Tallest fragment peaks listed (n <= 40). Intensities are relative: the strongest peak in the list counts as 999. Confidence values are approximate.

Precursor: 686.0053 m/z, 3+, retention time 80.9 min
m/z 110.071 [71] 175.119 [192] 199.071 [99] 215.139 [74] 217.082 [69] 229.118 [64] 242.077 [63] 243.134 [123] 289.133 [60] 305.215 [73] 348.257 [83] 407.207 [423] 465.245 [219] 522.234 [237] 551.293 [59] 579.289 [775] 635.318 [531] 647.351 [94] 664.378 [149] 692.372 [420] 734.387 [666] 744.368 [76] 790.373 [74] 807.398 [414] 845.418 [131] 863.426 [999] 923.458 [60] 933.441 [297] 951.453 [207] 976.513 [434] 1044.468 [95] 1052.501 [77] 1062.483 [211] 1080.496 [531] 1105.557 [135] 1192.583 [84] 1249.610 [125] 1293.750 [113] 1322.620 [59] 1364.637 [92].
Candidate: [+304.2071]-C[+57.0215]NLDGSELEVIDTMR (very strong)
Modifications: a TMTpro tag on the N-terminus and carbamidomethylation on C1; Calculated mass: 2054.9937 Da; Matched intensity: 93%; Cleavages seen: 13 of 14; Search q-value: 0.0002; Protein's organism: Rattus norvegicus; Measured neutral mass: 2054.994 Da; Stretches of unproven order: T13-M14
Annotated peaks:
m/z 175.119: y1
m/z 407.207: y3
m/z 522.234: y4
m/z 635.318: y5
m/z 734.387: y6
m/z 863.426: y7
m/z 976.513: y8
m/z 1105.557: y9
m/z 1192.583: y10
m/z 1249.610: y11
m/z 1364.637: y12
m/z 465.245: b1
m/z 579.289: b2
m/z 692.372: b3
m/z 807.398: b4
m/z 951.453: b6
m/z 1080.496: b7
m/z 1322.620: b9
m/z 289.133: y2-NH3
m/z 845.418: y7-H2O
m/z 790.373: b4-NH3
m/z 933.441: b6-H2O
m/z 1062.483: b7-H2O
m/z 551.293: a2
m/z 664.378: a3
m/z 923.458: a6
m/z 1052.501: a7
m/z 199.071: SE-H2O internal
m/z 215.139: EL-CO internal
m/z 217.082: SE internal
m/z 229.118: LD internal
m/z 243.134: EL internal
m/z 305.215: intact tag

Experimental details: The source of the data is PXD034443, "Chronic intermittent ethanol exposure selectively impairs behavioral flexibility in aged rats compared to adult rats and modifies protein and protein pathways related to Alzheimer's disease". Organism of origin: Rattus norvegicus. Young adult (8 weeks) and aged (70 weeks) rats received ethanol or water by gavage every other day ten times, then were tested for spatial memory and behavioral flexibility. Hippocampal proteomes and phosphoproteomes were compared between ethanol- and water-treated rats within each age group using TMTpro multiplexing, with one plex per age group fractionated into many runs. Conditions of this sample: material: hippocampus; time: young adult (8 weeks old at start); tmt mix: ethanol gavage and water gavage rats; fraction: 12. Peptides were produced with trypsin as the protease. MS/MS acquired on Q Exactive HF.